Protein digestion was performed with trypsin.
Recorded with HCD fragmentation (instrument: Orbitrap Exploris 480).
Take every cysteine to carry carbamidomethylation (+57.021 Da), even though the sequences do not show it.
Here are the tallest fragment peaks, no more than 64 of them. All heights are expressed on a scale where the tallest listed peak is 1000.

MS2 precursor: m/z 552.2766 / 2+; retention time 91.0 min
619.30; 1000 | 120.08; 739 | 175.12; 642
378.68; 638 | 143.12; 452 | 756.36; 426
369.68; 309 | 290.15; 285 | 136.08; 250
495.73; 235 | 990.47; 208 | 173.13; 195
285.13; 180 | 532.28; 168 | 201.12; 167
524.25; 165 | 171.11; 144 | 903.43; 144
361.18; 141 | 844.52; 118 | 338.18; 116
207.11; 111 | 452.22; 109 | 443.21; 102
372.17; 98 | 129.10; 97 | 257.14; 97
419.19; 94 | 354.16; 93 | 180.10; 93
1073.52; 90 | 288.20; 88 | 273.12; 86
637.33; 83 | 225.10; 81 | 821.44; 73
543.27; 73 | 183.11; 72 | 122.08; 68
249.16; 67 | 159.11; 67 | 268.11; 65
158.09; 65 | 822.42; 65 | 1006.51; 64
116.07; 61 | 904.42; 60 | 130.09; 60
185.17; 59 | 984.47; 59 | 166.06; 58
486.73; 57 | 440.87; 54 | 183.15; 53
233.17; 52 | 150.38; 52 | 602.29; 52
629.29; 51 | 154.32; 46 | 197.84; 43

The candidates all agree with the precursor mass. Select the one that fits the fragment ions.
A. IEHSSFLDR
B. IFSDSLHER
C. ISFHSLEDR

Chosen: C (ISFHSLEDR). Matched b and y ions: 5 for A, 5 for B and 12 for C.

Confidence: 99%
Fragment annotation: F immonium 120.08, y1-NH3 158.09, a2 173.13, y1 175.12, b2-H2O 183.11, b2 201.12, int. HS 225.10, int. FH-CO 257.14, y2-NH3 273.12, int. FH 285.13, y2 290.15, int. HSL 338.18, int. SFH-H2O 354.16, y6-H2O²⁺ 369.68, int. SFH 372.17, y6²⁺ 378.68, y3 419.19, y7-H2O²⁺ 443.21, y7²⁺ 452.22, y8-H2O²⁺ 486.73, y8²⁺ 495.73, y4 532.28, precursor-H2O²⁺ 543.27, y5-NH3 602.29, y5 619.30, y6 756.36, y7 903.43, y8 990.47